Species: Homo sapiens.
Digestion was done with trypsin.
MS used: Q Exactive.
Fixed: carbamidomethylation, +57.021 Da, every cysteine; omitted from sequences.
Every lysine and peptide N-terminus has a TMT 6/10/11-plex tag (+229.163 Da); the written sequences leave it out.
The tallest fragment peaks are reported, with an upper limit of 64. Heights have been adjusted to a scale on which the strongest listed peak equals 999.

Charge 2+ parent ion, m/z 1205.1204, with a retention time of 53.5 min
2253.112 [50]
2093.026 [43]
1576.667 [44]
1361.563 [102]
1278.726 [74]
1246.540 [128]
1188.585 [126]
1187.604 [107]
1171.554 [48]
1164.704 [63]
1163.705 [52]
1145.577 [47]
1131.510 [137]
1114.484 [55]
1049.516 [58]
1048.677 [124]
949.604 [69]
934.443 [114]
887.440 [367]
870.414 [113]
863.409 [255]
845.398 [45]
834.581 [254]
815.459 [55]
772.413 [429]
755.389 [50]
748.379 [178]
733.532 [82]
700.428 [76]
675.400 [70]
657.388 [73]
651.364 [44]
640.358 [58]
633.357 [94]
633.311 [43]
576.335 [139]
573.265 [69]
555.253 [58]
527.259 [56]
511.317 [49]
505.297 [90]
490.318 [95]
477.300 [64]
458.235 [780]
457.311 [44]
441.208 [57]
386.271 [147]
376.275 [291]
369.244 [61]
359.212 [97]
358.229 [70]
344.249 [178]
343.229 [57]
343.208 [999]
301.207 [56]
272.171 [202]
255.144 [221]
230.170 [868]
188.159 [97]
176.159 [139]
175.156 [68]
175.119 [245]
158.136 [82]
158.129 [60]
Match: RAAEDDEDDDVDTKK (0.99)
Modifications: only the fixed ones; Molecular formula: C91[13C]12H168N23[15N]3O39; Bond coverage: 12 of 14; Source protein: Prothymosin alpha (PTMA, P06454); Location: 90-104; Taxon: Homo sapiens; Order taken from the database: A3-E4, E7-D8
Fragment matches: [(230.170, "intact tag"), (772.413, "b5+"), (887.440, "b6+"), (376.275, "y1+"), (834.581, "y3+"), (386.271, "b1+"), (1131.510, "b8+"), (1246.540, "b9+"), (1048.677, "y5+"), (870.414, "b6-NH3+"), (1361.563, "b10+"), (733.532, "y2+"), (1278.726, "y7+"), (657.388, "b4+"), (949.604, "y4+"), (1164.704, "y6+ 13C"), (640.358, "b4-NH3+"), (1114.484, "b8-NH3+"), (1163.705, "y6+"), (755.389, "b5-NH3+"), (511.317, "b3-NH3+"), (457.311, "b2+")]